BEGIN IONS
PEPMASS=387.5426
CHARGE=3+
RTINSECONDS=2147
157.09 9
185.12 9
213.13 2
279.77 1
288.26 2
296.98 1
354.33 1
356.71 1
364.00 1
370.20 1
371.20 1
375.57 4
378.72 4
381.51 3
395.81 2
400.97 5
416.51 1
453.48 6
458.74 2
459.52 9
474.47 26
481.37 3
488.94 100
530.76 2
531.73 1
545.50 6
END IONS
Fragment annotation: 157.09 [a2]; 185.12 [b2]; 395.81 [y6^2+]; 453.48 [y7^2+]; 488.94 [y8^2+]; 545.50 [y9^2+]
Call: ALADMENLRK [very strong]
Mods: none; Chemical formula: C48H85N15O16S; Precursor error: +3.5 ppm; Matched intensity: 65%; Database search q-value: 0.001; Organism: Acidithiobacillus caldus; Neutral mass: 1159.606 Da; Order not shown by the fragments: M5-K10

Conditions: The sample comes from Acidithiobacillus caldus. For digestion, trypsin was used. Setup: LTQ Orbitrap Elite, CID. Low-resolution MS/MS; allow 0.5 m/z on fragment masses.